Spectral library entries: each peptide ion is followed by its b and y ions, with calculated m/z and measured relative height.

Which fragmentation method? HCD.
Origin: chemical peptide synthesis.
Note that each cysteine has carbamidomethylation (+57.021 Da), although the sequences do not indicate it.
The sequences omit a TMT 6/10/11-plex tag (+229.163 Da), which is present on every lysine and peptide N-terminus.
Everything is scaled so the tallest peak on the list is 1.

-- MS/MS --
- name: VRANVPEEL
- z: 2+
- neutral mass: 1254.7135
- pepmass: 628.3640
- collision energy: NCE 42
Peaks
1124.63; 0.03 b(8)
995.58; 0.19 b(7)
927.49; 0.05 y(8)
769.49; 0.35 b(5)
670.42; 0.71 b(4)
562.82; 0.32 b(8)(2+)
556.38; 0.10 b(3)
498.30; 0.94 b(7)(2+)
487.24; 0.30 y(4)
485.34; 0.08 b(2)
433.77; 0.60 b(6)(2+)
390.19; 0.03 y(3)
385.25; 0.33 b(5)(2+)
335.71; 1.00 b(4)(2+)
329.24; 0.21 b(1)
261.14; 0.06 y(2)
132.10; 0.48 y(1)

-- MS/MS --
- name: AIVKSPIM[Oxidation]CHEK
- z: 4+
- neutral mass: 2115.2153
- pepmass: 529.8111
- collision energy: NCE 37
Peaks
957.65; 0.01 b(5)
949.44; 0.02 y(5)
870.98; 0.03 b(11)(2+)
802.41; 0.21 y(4)
737.93; 0.11 b(9)(2+)
657.91; 0.19 b(8)(2+)
642.38; 0.43 y(3)
623.81; 0.01 y(8)(2+)
606.01; 0.02 y(11)(3+)
584.40; 0.89 b(7)(2+)
580.99; 0.05 b(11)(3+)
580.29; 0.03 y(7)(2+)
568.32; 0.01 y(10)(3+)
537.98; 0.02 b(10)(3+)
535.29; 0.01 y(9)(3+)
527.85; 0.03 b(6)(2+)
513.36; 0.05 b(3)
505.32; 1.00 y(2)
479.33; 0.88 b(5)(2+)
475.23; 0.07 y(5)(2+)
435.81; 0.38 b(4)(2+)
414.29; 0.16 b(2)
401.71; 0.16 y(4)(2+)
376.28; 0.58 y(1)
321.69; 0.37 y(3)(2+)
301.21; 0.07 b(1)

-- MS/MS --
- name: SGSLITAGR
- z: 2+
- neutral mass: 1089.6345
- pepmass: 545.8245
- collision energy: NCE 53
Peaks
788.47; 0.01 b(6)
774.45; 0.03 y(8)
717.43; 0.01 y(7)
687.42; 0.09 b(5)
630.39; 0.02 y(6)
574.34; 0.55 b(4)
517.31; 0.04 y(5)
461.26; 1.00 b(3)
404.23; 0.09 y(4)
374.22; 0.19 b(2)
317.20; 0.08 b(1)
303.18; 0.11 y(3)
232.14; 0.09 y(2)
175.12; 0.46 y(1)

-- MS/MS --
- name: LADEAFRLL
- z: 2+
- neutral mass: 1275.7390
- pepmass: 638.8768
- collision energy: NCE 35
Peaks
934.50; 0.35 y(8)
876.47; 0.19 b(6)
863.46; 0.10 y(7)
748.44; 0.70 y(6)
729.40; 0.52 b(5)
658.36; 0.47 b(4)
619.39; 0.33 y(5)
573.33; 0.14 b(8)(2+)
529.32; 1.00 b(3)
516.79; 1.00 b(7)(2+)
414.29; 0.19 b(2)
401.29; 0.07 y(3)
343.25; 0.34 b(1)
245.19; 0.16 y(2)

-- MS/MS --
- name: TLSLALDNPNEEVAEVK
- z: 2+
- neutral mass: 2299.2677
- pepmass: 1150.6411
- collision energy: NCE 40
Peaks
1696.90; 0.01 b(14)
1656.86; 0.02 y(13)
1625.86; 0.02 b(13)
1585.83; 0.02 y(12)
1526.79; 0.05 b(12)
1472.74; 0.04 y(11)
1397.75; 0.02 b(11)
1357.72; 0.10 y(10)
1268.70; 0.03 b(10)
1243.67; 0.26 y(9)
1154.66; 0.03 b(9)
1146.62; 0.04 y(8)
1057.61; 0.34 b(8)
1032.58; 0.08 y(7)
943.57; 0.68 b(7)
903.53; 0.12 y(6)
828.54; 0.24 b(6)
774.49; 0.21 y(5)
715.46; 0.84 b(5)
675.42; 0.41 y(4)
644.42; 0.69 b(4)
604.39; 0.28 y(3)
531.33; 1.00 b(3)
475.34; 0.46 y(2)
444.30; 0.49 b(2)
376.28; 0.70 y(1)
331.22; 0.59 b(1)